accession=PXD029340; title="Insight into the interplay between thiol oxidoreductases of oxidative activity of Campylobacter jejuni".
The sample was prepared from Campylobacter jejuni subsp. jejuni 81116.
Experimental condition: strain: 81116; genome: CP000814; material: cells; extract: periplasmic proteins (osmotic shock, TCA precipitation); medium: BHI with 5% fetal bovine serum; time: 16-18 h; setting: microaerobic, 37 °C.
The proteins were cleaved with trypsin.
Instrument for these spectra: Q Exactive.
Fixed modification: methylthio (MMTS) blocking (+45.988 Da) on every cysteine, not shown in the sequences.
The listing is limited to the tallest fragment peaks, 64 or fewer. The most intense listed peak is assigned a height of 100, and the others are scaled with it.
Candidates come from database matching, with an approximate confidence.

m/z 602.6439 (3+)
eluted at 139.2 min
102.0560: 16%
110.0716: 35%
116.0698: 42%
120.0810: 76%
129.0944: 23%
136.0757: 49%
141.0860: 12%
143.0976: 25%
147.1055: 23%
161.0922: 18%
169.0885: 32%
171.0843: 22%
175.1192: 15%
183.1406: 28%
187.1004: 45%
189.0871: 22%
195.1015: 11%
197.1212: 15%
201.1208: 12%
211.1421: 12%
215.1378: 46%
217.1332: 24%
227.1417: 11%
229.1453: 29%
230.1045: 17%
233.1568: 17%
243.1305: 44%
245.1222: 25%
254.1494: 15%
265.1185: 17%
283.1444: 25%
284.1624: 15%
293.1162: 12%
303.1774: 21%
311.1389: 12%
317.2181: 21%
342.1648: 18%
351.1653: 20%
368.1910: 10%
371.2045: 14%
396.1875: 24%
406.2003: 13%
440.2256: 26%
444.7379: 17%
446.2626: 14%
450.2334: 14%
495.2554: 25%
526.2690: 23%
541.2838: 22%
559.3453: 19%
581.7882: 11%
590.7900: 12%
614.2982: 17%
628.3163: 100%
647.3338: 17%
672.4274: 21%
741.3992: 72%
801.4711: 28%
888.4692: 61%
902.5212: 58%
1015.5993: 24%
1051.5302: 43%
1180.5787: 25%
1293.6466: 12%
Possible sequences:
1) EGLNVLEYFISTHGAR: secure
Molecular formula: C81H124N22O25
Theoretical neutral mass: 1804.9108 Da
Backbone bonds with an ion: 9 of 15
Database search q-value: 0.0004
Source protein: DNA-directed RNA polymerase subunit beta' (rpoC, A8FKR4)
Species: Campylobacter jejuni
Residues the ladder does not order: E1-V5, T12-H13, G14-A15
Assignments: 102.0560: a1 | 110.0716: immonium H | 120.0810: immonium F | 136.0757: immonium Y | 161.0922: ST-CO internal | 175.1192: y1 | 189.0871: ST internal | 283.1444: YF-CO internal | 303.1774: y3 | 311.1389: YF internal | 371.2045: y7++ | 396.1875: b4-H2O | 406.2003: LEY internal | 444.7379: y8++ | 495.2554: b5-H2O | 526.2690: y9++ | 541.2838: y5 | 581.7882: y10-H2O++ | 590.7900: y10++ | 628.3163: y6 | 647.3338: y11++ | 741.3992: y7 | 888.4692: y8 | 1051.5302: y9 | 1180.5787: y10 | 1293.6466: y11